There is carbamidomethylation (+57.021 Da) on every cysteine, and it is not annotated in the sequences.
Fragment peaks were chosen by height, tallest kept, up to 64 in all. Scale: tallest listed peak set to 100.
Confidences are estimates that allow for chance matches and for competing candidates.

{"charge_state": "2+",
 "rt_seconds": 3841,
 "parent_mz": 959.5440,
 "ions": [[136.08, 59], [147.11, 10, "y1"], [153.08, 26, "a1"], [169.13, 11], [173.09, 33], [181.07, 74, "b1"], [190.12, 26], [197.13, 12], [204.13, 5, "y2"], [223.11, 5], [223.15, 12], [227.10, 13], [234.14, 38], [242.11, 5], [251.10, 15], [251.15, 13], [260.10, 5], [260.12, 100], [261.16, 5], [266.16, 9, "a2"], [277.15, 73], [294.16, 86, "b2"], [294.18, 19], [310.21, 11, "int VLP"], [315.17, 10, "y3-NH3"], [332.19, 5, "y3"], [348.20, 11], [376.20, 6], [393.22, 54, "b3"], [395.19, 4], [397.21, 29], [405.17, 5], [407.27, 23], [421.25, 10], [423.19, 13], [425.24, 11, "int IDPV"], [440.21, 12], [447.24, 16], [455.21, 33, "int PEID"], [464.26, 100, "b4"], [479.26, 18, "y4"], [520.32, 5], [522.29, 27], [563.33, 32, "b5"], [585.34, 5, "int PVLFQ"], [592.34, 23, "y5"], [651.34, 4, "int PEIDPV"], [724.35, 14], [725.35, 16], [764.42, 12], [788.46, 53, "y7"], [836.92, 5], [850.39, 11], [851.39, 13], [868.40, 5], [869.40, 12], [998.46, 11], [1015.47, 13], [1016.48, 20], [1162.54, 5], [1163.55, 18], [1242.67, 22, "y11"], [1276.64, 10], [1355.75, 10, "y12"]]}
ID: (+43.01)-HIVAVLPEIDPVLFQGK (near certain, 99%)
Mods: carbamylation on the N-terminus
Calculated monoisotopic mass: 1917.0724 Da
Precursor mass error: +0.6 ppm
Explained intensity: 44%
Bond coverage: 12 of 16
Source protein: N-acetyl-D-glucosamine kinase (NAGK, Q9UJ70)
Order not shown by the fragments: P7-D10, P11-V12

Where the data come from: Species of origin: Homo sapiens. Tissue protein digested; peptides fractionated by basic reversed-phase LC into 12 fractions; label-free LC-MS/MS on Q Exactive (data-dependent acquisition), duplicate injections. Sample conditions: material: lung tissue; clinical group: adjacent non-tumor lung; method: label-free LC-MS/MS, Q Exactive, basic reversed-phase fractionation; fraction: bRPLC fraction 11. Digestion protease: trypsin. Fragmented using HCD.